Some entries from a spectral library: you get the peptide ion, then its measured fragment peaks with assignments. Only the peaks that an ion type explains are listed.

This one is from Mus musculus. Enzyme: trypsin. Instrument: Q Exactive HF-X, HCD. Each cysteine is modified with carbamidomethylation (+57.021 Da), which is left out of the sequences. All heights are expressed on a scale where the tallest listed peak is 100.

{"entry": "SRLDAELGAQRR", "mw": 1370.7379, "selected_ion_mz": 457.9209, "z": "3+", "peaks": [[101.071, 8, "imm Q"], [102.056, 14, "imm E"], [112.088, 15, "imm R-NH3"], [175.119, 53, "y1"], [227.116, 20, "b2-NH3"], [242.150, 39, "internal LGA"], [244.140, 7, "b2"], [294.172, 6, "y5^2+"], [342.203, 12, "y6-NH3^2+"], [350.715, 100, "y6^2+"], [415.236, 6, "y7^2+"], [442.252, 13, "y3-NH3"], [450.755, 61, "y8^2+"], [451.915, 13, "precursor-H2O^3+"], [452.247, 26, "precursor-NH3^3+"], [472.253, 37, "b4"], [508.270, 27, "y9^2+"], [513.286, 8, "y4-NH3"], [543.286, 24, "b5"], [564.810, 53, "y10^2+"], [570.311, 56, "y5-NH3"], [587.339, 9, "y5"], [599.321, 23, "b11^2+"], [644.334, 12, "a6"], [672.331, 81, "b6"], [683.390, 11, "y6-NH3"]]}
Match confidence: very high, 99%

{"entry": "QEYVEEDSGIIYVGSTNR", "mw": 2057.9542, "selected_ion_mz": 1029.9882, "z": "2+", "peaks": [[101.071, 8, "a1"], [102.055, 4, "imm E"], [136.076, 35, "imm Y"], [175.120, 8, "y1"], [201.124, 5, "internal VE-CO"], [229.119, 9, "internal VE"], [230.114, 18, "a2"], [235.145, 12, "internal YV-CO"], [240.099, 13, "b2-H2O"], [241.082, 13, "b2-NH3"], [258.109, 49, "b2"], [263.140, 4, "internal YV"], [284.199, 3, "internal GII"], [289.162, 3, "y2"], [293.114, 4, "internal EY"], [358.161, 5, "internal VEE"], [374.118, 4, "internal EED"], [390.210, 7, "y3"], [392.185, 10, "internal EYV"], [393.180, 4, "a3"], [403.163, 18, "b3-H2O"], [404.147, 29, "b3-NH3"], [421.172, 54, "b3"], [477.246, 11, "y4"], [492.246, 3, "a4"], [502.229, 17, "b4-H2O"], [503.214, 31, "b4-NH3"], [517.244, 3, "y5-NH3"], [520.240, 15, "b4"], [534.264, 100, "y5"], [631.270, 9, "b5-H2O"], [632.258, 15, "b5-NH3"], [633.335, 45, "y6"], [649.285, 8, "b5"], [760.318, 7, "b6-H2O"], [761.301, 5, "b6-NH3"], [796.395, 87, "y7"], [875.349, 8, "b7-H2O"], [876.338, 8, "b7-NH3"], [909.481, 69, "y8"], [1019.408, 4, "b9-H2O"], [1020.982, 50, "precursor-H2O^2+"], [1022.571, 12, "y9"], [1037.399, 4, "b9"], [1079.584, 31, "y10"], [1132.492, 5, "b10-H2O"], [1133.470, 5, "b10-NH3"], [1150.483, 4, "b10"], [1166.617, 38, "y11"], [1246.564, 4, "b11-NH3"], [1281.642, 37, "y12"], [1410.683, 30, "y13"], [1521.723, 5, "y14-H2O"], [1539.737, 39, "y14"], [1638.799, 12, "y15"], [1801.869, 4, "y16"]]}
Match confidence: very high, 99%